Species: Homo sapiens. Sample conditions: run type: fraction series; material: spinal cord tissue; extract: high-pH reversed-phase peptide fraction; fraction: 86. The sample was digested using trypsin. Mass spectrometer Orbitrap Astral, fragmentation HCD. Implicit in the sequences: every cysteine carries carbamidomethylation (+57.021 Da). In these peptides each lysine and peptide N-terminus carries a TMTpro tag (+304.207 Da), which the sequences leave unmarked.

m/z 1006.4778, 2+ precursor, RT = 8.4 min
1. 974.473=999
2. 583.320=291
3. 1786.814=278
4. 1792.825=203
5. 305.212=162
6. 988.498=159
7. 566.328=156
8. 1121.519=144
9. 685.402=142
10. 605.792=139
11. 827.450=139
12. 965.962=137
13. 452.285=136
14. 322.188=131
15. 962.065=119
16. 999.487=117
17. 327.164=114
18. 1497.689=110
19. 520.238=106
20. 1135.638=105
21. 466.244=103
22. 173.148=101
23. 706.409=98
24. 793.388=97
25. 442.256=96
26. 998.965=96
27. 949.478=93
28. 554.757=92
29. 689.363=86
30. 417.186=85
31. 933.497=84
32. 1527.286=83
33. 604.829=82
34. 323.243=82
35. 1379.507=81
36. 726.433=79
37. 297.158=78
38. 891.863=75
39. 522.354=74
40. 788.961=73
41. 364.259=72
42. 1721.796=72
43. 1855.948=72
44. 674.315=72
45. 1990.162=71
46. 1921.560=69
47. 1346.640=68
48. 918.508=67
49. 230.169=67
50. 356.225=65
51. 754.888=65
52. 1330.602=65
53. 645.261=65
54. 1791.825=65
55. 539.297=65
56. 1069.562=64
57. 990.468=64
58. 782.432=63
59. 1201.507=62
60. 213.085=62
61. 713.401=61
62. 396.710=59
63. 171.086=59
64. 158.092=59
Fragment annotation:
322.188,y2
452.285,b1
566.328,b2
713.401,b3
827.450,b4
999.487,b6
158.092,y1-NH3
949.478,y8-CH4SO
685.402,a3
Suggested sequence: FNFNGDTQVEM[Oxidation]SFR (90%)
Mods: oxidation on M11
Matched intensity: 14%
Backbone bonds with an ion: 6 of 13
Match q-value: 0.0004
Protein: Sorbin and SH3 domain-containing protein 1 (SORBS1, Q9BX66)
Protein positions: 876-889
Neutral mass: 2010.941 Da